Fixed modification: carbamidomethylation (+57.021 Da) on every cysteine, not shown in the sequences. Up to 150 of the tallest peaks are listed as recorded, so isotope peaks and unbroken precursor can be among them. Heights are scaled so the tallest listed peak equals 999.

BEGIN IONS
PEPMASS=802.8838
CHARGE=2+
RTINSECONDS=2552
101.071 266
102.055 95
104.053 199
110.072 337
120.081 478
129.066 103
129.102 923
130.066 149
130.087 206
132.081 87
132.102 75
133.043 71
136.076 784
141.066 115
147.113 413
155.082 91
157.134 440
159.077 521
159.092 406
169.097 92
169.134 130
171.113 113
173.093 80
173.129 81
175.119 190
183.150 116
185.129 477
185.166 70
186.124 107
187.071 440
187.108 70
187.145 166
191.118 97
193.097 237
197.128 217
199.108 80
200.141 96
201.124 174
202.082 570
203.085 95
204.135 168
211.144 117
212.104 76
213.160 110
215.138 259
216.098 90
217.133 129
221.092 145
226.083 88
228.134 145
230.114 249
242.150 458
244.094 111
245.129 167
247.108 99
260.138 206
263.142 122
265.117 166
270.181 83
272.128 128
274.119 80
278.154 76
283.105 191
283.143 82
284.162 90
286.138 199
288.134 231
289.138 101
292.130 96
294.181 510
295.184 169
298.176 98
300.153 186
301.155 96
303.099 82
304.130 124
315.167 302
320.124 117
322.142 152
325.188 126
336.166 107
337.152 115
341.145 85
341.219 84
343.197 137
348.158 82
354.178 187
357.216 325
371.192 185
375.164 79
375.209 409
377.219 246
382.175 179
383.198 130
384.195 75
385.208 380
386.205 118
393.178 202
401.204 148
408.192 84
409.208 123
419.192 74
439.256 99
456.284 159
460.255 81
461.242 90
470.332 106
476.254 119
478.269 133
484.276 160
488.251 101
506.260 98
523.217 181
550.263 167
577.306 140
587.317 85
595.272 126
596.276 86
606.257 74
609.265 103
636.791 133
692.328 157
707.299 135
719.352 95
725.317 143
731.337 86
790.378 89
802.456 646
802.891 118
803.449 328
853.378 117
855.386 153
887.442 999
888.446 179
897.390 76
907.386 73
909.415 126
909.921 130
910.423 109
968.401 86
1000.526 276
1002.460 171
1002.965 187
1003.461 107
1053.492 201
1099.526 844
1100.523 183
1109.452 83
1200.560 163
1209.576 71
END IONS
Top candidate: LAGYTPFYDTTPMK
How sure: near certain
Formula: C75H109N15O22S; Matched intensity: 28%; Neutral mass: 1603.753 Da; Peptide ends: one end was not made by the enzyme; Residues whose order the peaks leave open: L1-A2
Ions assigned: y1 at 147.113, y2 at 278.154, y3 at 375.209, y4 at 476.254, y5 at 577.306, y6 at 692.328, y7 at 855.386, y8 at 1002.460, y9(2+) at 550.263, y10 at 1200.560, b2 at 185.129, b3 at 242.150, b5 at 506.260, y1-H2O at 129.102, y1-NH3 at 130.087, y7-H2O(2+) at 419.192, b5-H2O at 488.251, a2 at 157.134, a5 at 478.269, p(2+) at 802.891, int(AGY) at 292.130, int(TTP) at 300.153, int(GYT-H2O) at 304.130, int(GYT) at 322.142, int(AGYT) at 393.178, int(PFY) at 408.192, int(PFYD) at 523.217, int(PFYDTT) at 725.317, immonium M at 104.053, immonium F at 120.081, immonium Y at 136.076, y8 iso1 at 1003.461

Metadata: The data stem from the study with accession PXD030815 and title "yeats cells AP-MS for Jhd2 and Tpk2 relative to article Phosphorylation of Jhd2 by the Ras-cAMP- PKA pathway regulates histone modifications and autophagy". This one is from Saccharomyces cerevisiae. Experimental condition: material: affinity-purified protein complexes from cell lysate; medium: YPD rich medium; time: grown to OD600 1.0; extract: anti-FLAG or IgG bead affinity purification, on-bead trypsin digest. Proteins were proteolysed with trypsin. The spectra come from Q Exactive HF, and fragmentation was by HCD.